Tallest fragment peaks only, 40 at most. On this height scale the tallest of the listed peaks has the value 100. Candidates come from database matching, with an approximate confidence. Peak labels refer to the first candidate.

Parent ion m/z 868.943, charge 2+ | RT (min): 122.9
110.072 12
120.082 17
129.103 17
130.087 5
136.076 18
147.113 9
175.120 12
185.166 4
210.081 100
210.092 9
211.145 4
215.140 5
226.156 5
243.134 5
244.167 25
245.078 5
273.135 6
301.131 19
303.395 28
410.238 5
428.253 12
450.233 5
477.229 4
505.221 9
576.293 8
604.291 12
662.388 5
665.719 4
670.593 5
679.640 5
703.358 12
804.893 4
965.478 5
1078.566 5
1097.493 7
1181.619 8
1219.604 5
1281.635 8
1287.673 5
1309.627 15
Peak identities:
147.113 → y_1 +K
244.167 → y_2 +P
428.253 → y_4 +PS
965.478 → y_9
1078.566 → y_10 +L
804.893 → y_15²⁺
1309.627 → b_12
129.103 → y_1-H2O
130.087 → y_1-NH3
226.156 → y_2-H2O
410.238 → y_4-H2O
1281.635 → a_12
Best candidate: KGMNDLLGMDLVPSPK with a sodium ion in place of a proton (+21.982 Da); the site is not settled (about even)

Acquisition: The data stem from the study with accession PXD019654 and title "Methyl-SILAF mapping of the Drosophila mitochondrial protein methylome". Sample source (organism): Drosophila melanogaster. The peptides come from proteins digested with trypsin. The technique used to fragment the peptides was HCD.